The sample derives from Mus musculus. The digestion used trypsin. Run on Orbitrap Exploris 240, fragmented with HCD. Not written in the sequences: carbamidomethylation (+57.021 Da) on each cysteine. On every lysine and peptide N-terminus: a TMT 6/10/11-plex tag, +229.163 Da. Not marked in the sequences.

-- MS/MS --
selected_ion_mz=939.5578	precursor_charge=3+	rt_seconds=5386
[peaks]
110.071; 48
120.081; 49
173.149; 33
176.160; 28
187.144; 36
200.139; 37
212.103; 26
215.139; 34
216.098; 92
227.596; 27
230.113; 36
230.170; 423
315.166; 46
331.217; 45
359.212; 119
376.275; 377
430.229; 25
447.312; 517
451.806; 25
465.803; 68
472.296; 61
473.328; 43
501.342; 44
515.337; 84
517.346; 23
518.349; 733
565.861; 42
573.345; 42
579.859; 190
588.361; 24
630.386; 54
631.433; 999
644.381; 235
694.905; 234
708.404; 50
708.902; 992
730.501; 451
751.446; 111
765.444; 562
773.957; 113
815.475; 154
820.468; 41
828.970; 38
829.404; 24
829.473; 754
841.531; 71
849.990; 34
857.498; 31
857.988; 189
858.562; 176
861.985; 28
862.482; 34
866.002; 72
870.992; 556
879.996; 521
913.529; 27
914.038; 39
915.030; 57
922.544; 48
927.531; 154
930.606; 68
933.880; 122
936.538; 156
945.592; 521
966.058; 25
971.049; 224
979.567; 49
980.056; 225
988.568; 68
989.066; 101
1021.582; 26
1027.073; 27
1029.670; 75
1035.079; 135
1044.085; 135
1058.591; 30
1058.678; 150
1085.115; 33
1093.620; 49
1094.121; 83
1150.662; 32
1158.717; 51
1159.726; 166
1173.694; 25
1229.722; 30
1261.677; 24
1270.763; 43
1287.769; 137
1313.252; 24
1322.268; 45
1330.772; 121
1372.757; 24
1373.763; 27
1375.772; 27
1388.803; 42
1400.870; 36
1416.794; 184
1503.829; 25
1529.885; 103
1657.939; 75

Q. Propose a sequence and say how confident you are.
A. ELTKVEEEIQTLSQVLAAK
How sure: 99%

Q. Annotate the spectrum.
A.
- y1+, 376.28
- y2+, 447.31
- y3+, 518.35
- y4+, 631.43
- y5+, 730.50
- y6+, 858.56
- y7+, 945.59
- y8+, 1058.68
- y9+, 1159.73
- y11+, 1400.87
- y18++, 1229.72
- b1+, 359.21
- b2+, 472.30
- b3+, 573.35
- b4+, 930.61
- b4++, 465.80
- b5+, 1029.67
- b5++, 515.34
- b6+, 1158.72
- b6++, 579.86
- b7++, 644.38
- b8+, 1416.79
- b8++, 708.90
- b9+, 1529.89
- b9++, 765.44
- b10+, 1657.94
- b10++, 829.47
- b11++, 880.00
- b12++, 936.54
- b13++, 980.06
- b14++, 1044.09
- b15++, 1093.62
- y6-NH3+, 841.53
- y10-NH3+, 1270.76
- b10-H2O++, 820.47
- b11-H2O++, 870.99
- b12-H2O++, 927.53
- b13-H2O++, 971.05
- b14-H2O++, 1035.08
- a1+, 331.22
- a8+, 1388.80
- parent-NH3+++, 933.88
- LT-CO internal, 187.14
- QT-H2O internal, 212.10
- LT internal, 215.14
- SQ internal, 216.10
- QT internal, 230.11
- SQV internal, 315.17
- QTLS internal, 430.23
- whole tag, 230.17
- b15++ isotope, 1094.12

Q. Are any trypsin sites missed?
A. Missed cleavages: 1; C-terminal to K4.

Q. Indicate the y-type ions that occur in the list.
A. y1, y2, y3, y4, y5, y6, y7, y8, y9, y11 and y18.

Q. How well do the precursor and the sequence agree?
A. A theoretical m/z of 939.5578 puts the error at 0.0 ppm.

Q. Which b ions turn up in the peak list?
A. b1, b2, b3, b4, b5, b6, b7, b8, b9, b10, b11, b12, b13, b14 and b15.